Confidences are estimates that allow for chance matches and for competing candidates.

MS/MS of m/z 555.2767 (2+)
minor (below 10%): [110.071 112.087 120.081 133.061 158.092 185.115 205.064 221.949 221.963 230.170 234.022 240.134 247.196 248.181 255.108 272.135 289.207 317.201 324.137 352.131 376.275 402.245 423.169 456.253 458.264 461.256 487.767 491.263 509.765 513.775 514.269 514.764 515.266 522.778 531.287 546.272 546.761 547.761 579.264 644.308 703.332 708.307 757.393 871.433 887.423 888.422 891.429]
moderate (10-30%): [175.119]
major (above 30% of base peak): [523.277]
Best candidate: [TMT6plex]-SM[Oxidation]DEINR
Conf.: confident, 98%
Other possibilities: none close
Calculated monoisotopic mass: 1108.5386 Da
Bonds covered: 4 of 6
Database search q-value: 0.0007
Measured neutral mass: 1108.539 Da
Peaks accounted for: [(523.277, "prec-CH4SO 2+"), (175.119, "y1"), (531.287, "y4"), (515.266, "b3-CH4SO"), (230.170, "cleaved tag"), (644.308, "b4-CH4SO"), (289.207, "a1"), (158.092, "y1-NH3"), (708.307, "b4"), (546.272, "prec-H2O 2+"), (402.245, "y3"), (757.393, "b5-CH4SO"), (579.264, "b3"), (272.135, "y2-NH3"), (112.087, "imm(R-NH3)"), (546.761, "prec-NH3 2+"), (317.201, "b1"), (871.433, "b6-CH4SO")]

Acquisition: The biological material was derived from Oceanidesulfovibrio marinus. Sample details: run type: fraction series; strain: CS1; material: cells. For digestion, trypsin was used. These are HCD spectra acquired on Q Exactive Plus.